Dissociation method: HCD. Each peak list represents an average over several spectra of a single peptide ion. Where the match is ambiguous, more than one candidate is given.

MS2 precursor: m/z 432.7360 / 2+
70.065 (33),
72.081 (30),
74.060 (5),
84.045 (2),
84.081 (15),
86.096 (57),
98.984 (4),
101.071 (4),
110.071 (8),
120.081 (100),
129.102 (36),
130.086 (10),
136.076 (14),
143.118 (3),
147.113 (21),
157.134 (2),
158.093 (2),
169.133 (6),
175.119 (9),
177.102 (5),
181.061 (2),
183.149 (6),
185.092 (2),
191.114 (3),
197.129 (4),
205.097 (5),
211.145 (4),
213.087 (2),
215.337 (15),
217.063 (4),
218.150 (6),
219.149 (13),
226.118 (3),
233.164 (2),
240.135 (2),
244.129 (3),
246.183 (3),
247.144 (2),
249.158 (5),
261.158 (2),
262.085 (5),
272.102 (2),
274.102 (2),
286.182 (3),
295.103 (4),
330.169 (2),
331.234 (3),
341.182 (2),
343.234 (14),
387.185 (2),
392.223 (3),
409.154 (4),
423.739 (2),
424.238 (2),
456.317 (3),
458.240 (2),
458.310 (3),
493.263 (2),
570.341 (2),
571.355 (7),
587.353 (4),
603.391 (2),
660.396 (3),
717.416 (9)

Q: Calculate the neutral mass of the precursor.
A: 863.457 Da, which is the difference m/z − 1.00728 multiplied by 2.

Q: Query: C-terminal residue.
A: Lysine, i.e. K.

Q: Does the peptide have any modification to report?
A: Yes. To be listed: oxidation on M1.

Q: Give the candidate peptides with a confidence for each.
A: M(ox)NFLPVK (prob. 99%)

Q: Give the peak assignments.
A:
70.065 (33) immonium P,
72.081 (30) immonium V,
74.060 (5) none,
84.045 (2) none,
84.081 (15) immonium K-NH3,
86.096 (57) immonium L/I,
98.984 (4) none,
101.071 (4) none,
110.071 (8) none,
120.081 (100) immonium F,
129.102 (36) y1-H2O,
130.086 (10) y1-NH3,
136.076 (14) none,
143.118 (3) none,
147.113 (21) y1,
157.134 (2) none,
158.093 (2) none,
169.133 (6) PV-CO internal,
175.119 (9) none,
177.102 (5) none,
181.061 (2) none,
183.149 (6) LP-CO internal,
185.092 (2) none,
191.114 (3) none,
197.129 (4) PV internal,
205.097 (5) none,
211.145 (4) LP internal,
213.087 (2) none,
215.337 (15) none,
217.063 (4) none,
218.150 (6) none,
219.149 (13) none,
226.118 (3) none,
233.164 (2) FL-CO internal,
240.135 (2) none,
244.129 (3) none,
246.183 (3) y2,
247.144 (2) none,
249.158 (5) none,
261.158 (2) FL internal,
262.085 (5) b2,
272.102 (2) none,
274.102 (2) none,
286.182 (3) none,
295.103 (4) none,
330.169 (2) none,
331.234 (3) none,
341.182 (2) none,
343.234 (14) y3,
387.185 (2) none,
392.223 (3) none,
409.154 (4) b3,
423.739 (2) none,
424.238 (2) none,
456.317 (3) y4,
458.240 (2) b4-CH4SO,
458.310 (3) none,
493.263 (2) none,
570.341 (2) none,
571.355 (7) none,
587.353 (4) none,
603.391 (2) y5,
660.396 (3) none,
717.416 (9) none

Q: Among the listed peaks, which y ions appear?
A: y1, y2, y3, y4 and y5.

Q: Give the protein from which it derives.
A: Maltose/maltodextrin import ATP-binding protein MalK (malK, P68187), residues 239 to 245.

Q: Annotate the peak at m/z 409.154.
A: m/z: 409.154 | Ion: b3 | Description: the first 3 residues (MNF), charge 1+

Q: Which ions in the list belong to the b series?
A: b2 and b3.